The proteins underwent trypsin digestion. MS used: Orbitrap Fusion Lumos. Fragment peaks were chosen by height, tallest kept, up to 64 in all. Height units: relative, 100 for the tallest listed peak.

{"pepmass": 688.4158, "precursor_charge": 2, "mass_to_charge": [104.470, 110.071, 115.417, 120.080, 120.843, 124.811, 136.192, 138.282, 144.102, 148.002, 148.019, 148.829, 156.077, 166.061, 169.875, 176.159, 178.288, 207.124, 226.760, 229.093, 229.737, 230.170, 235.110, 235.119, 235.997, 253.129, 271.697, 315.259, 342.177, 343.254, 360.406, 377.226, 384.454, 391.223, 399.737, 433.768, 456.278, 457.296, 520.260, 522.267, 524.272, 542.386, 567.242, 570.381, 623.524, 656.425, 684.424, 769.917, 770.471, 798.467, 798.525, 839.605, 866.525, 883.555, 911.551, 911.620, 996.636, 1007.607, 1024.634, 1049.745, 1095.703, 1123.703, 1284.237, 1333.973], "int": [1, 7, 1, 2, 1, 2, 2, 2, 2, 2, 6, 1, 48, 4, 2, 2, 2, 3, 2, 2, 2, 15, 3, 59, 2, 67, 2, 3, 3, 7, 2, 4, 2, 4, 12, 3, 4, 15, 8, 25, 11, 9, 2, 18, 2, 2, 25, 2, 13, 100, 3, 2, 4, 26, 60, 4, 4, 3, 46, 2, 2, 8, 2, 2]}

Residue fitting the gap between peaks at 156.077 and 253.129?
The step is 97.052; proline (P) has residue mass 97.053 and matches it.

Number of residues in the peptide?
A total of 11 residues.

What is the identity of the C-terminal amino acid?
H (histidine).

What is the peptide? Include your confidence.
  [TMT6plex]-LGGINNILVPH: high, 99%

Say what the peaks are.
110.071 = immonium H | 156.077 = y1 | 229.093 = internal NN | 230.170 = intact tag | 235.119 = y2-18 | 253.129 = y2 | 315.259 = a1 | 342.177 = internal INN | 343.254 = b1 | 457.296 = b3 | 542.386 = a4 | 570.381 = b4 | 656.425 = a5 | 684.424 = b5 | 770.471 = a6 | 798.467 = b6 | 883.555 = a7 | 911.551 = b7 | 996.636 = a8 | 1007.607 = b8-17 | 1024.634 = b8 | 1095.703 = a9 | 1123.703 = b9

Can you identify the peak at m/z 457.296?
m/z: 457.296 | Ion: b3 | Description: the first 3 residues (LGG), charge 1+

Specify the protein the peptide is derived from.
Protein argonaute-3 (Ago3, Q8CJF9), residues 572 to 582 (shared; other genes: 1).

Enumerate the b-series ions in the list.
b1, b3, b4, b5, b6, b7, b8 and b9.

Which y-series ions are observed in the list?
y1 and y2.